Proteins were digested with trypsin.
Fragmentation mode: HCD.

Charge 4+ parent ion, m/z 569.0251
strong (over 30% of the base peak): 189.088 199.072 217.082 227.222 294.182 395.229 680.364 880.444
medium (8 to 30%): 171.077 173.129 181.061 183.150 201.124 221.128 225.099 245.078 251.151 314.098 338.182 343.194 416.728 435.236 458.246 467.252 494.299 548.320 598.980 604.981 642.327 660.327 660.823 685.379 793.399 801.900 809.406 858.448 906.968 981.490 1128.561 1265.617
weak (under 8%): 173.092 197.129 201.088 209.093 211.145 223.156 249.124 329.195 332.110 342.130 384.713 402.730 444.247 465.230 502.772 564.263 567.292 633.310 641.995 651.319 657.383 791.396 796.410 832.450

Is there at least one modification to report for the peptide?
The answer is no.

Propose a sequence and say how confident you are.
#1 DTDEPLSHIHFTAEGEVTFK [99%]

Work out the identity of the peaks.
189.088 [a2], 217.082 [b2], 199.072 [b2-H2O], 680.364 [y6], 294.182 [y2], 395.229 [y3], 880.444 [y8], 494.299 [y4], 981.490 [y9], 906.968 [y16²⁺], 183.150 [internal PL-CO], 809.406 [y7], 801.900 [y14²⁺], 245.078 [internal DE], 1265.617 [y11], 685.379 [internal PLSHIH], 314.098 [b3-H2O], 1128.561 [y10], 201.124 [internal LS], 604.981 [y16³⁺], 221.128 [internal FT-CO], 548.320 [internal PLSHI], 338.182 [internal LSH], 435.236 [internal PLSH], 858.448 [y15²⁺], 173.129 [internal LS-CO], 251.151 [internal HI], 225.099 [internal SH], 332.110 [b3], 249.124 [internal FT], 633.310 [y11²⁺], 201.088 [internal AE], 211.145 [internal PL], 791.396 [y7-H2O], 173.092 [internal TA], 223.156 [internal HI-CO], 342.130 [internal DEP], 564.263 [b10-H2O²⁺]

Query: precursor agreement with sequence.
The theoretical m/z is 569.0235, which gives an error of +2.9 ppm.